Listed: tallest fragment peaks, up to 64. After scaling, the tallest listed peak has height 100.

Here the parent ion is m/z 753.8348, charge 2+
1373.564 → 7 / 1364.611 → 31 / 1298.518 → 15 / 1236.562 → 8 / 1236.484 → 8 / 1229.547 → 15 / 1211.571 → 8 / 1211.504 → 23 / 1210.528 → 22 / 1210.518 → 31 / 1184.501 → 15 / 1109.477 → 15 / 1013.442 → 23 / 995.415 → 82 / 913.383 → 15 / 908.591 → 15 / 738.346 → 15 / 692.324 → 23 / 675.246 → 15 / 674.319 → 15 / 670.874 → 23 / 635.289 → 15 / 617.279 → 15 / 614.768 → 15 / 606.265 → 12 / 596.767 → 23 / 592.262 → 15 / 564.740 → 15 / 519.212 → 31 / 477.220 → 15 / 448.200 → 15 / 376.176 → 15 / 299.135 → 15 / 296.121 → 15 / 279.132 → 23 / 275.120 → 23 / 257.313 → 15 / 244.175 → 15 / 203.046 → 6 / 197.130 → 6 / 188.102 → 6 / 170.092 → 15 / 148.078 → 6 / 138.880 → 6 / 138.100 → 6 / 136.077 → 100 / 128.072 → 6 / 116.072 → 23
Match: HHTTGTGYGTGGTYP - 99%
Calculated monoisotopic mass: 1505.6535 Da
Intensity explained: 46%
Protein's organism: Cicer arietinum
Ions assigned: 116.072 = y1, 279.132 = y2, 275.120 = b2, 376.176 = b3, 477.220 = b4, 635.289 = b6, 692.324 = b7, 1013.442 = b10, 614.768 = b13++, 617.279 = b6-H2O, 995.415 = b10-H2O, 1109.477 = b12-H2O, 1210.528 = b13-H2O, 1373.564 = b14-H2O, 136.077 = immonium Y

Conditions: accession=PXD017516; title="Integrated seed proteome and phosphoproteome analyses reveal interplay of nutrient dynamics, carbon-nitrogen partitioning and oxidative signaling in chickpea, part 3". The material is from Cicer arietinum. The sample: material: seed; extract: TiO2 phosphopeptide enrichment. Peptides were generated by digestion with trypsin. Data were collected on TripleTOF 6600.